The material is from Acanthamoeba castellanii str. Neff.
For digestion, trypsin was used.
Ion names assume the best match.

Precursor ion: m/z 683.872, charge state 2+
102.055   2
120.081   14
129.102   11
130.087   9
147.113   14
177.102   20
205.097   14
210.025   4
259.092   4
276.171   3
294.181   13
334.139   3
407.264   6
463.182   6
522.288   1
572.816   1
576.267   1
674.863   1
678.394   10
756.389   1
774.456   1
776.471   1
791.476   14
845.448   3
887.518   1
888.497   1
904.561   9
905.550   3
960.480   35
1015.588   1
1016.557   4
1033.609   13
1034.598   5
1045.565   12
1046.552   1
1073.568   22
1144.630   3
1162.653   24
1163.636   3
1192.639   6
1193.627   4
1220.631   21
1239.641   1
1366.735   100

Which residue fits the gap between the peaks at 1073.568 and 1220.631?
The gap amounts to 147.063; the matching residue is phenylalanine (F) at residue mass 147.068.

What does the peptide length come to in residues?
11 residues long.

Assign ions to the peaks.
147.113  y1 +K
294.181  y2 +F
407.264  y3 +I
522.288  y4 +D
678.394  y5 +R
791.476  y6 +I
904.561  y7 +I
1033.609  y8 +E
1162.653  y9 +E
205.097  b2 +GF
334.139  b3 +E
463.182  b4 +E
576.267  b5 +I
845.448  b7 +IR
960.480  b8 +D
1073.568  b9 +I
1220.631  b10 +F
129.102  y1-H2O
130.087  y1-NH3
276.171  y2-H2O
774.456  y6-NH3
1015.588  y8-H2O
1144.630  y9-H2O
572.816  y9-H2O++
177.102  a2
1045.565  a9
1192.639  a10
674.863  precursor-H2O++
1366.735  precursor
259.092  int(EE)
102.055  Imm-E
120.081  Imm-F

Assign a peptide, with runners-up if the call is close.
1. GFEEIIRDIFK, probability 0.99

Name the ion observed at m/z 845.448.
The peak at m/z 845.448 is the ion b7, which here means the first 7 residues (GFEEIIR), charge 1+.

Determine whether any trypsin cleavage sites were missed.
It contains 1, located after R7.

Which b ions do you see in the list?
b2, b3, b4, b5, b7, b8, b9 and b10.

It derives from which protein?
RNA helicase (ACA1_054340, L8H7J0), residues 197 to 207.